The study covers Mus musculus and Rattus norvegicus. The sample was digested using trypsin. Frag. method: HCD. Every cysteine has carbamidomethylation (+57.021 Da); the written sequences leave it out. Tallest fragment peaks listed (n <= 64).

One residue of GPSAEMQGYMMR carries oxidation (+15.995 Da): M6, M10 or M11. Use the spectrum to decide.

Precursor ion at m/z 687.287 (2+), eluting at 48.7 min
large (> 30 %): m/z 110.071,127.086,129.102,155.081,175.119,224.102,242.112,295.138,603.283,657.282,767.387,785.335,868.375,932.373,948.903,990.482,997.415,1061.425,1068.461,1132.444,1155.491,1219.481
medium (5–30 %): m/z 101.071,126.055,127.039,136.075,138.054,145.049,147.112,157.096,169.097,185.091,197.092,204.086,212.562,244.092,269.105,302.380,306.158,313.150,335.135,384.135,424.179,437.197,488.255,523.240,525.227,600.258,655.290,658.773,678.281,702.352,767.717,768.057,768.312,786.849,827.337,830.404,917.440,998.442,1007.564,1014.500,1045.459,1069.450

Modification at M6 explains y3 at 437.197, y5 at 657.282 and y6 at 785.335; modification at M10 does not. Checked against y2 at 306.158, y5 at 657.282 and y6 at 785.335: M6 fits, no fit for M11. The peptide is GPSAEM(+15.99)QGYMMR; the site is M6.

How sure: confident, 99%
What each peak is: 101.071 is immonium Q | 127.086 is a2 | 136.075 is immonium Y | 155.081 is b2 | 157.096 is int(PS-CO) | 175.119 is y1 | 185.091 is int(PS) | 224.102 is b3-H2O | 242.112 is b3 | 295.138 is b4-H2O | 306.158 is y2 | 313.150 is b4 | 424.179 is b5-H2O | 437.197 is y3 | 525.227 is b6-CH4SO | 600.258 is y4 | 655.290 is precursor-CH4SO 2+ | 657.282 is y5 | 658.773 is y11 2+ | 678.281 is precursor-H2O 2+ | 768.312 is y6-NH3 | 785.335 is y6 | 868.375 is y7-CH4SO | 932.373 is y7 | 997.415 is y8-CH4SO | 1061.425 is y8 | 1068.461 is y9-CH4SO | 1069.450 is y9-CH4SO isotope | 1132.444 is y9 | 1155.491 is y10-CH4SO | 1219.481 is y10